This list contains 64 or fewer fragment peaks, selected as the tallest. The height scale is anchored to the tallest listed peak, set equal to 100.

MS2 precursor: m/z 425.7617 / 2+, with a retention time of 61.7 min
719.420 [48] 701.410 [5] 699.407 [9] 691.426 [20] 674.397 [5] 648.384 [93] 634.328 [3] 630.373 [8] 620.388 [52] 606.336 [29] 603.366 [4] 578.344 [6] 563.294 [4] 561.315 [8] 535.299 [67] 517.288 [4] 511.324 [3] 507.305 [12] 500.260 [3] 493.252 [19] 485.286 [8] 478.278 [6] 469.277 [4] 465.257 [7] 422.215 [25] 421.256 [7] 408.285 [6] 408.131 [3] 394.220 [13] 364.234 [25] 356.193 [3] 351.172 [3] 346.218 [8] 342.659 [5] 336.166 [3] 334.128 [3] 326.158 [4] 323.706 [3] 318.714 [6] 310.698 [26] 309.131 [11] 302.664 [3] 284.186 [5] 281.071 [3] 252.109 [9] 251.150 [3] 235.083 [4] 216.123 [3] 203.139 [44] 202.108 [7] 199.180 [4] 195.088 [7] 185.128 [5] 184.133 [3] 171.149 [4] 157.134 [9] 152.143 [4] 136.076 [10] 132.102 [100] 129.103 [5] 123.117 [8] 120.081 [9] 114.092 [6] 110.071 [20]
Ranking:
#1 LLHGGGLAL, probability 99%
Mods: none
Formula: C39H67N11O10
Precursor error: +1.9 ppm
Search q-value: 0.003
Organism: Homo sapiens
Observed mass: 849.509 Da
Peak annotations: 110.07 (imm H) | 114.09 (y1-H2O) | 132.10 (y1) | 185.13 (y2-H2O) | 195.09 (internal-HG) | 199.18 (a2) | 203.14 (y2) | 251.15 (internal-LH) | 252.11 (internal-HGG) | 309.13 (internal-HGGG) | 364.23 (b3) | 421.26 (b4) | 478.28 (b5) | 507.31 (a6) | 517.29 (b6-H2O) | 535.30 (b6) | 620.39 (a7) | 630.37 (b7-H2O) | 648.38 (b7) | 691.43 (a8) | 701.41 (b8-H2O) | 719.42 (b8)

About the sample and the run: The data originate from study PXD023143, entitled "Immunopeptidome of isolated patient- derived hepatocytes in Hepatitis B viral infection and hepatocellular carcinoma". Species sampled: Homo sapiens. Sample conditions: extract: HLA-I bound peptides (immunoprecipitation). Enzyme: none (no digestion step). Recorded with HCD fragmentation (instrument: Orbitrap Fusion Lumos).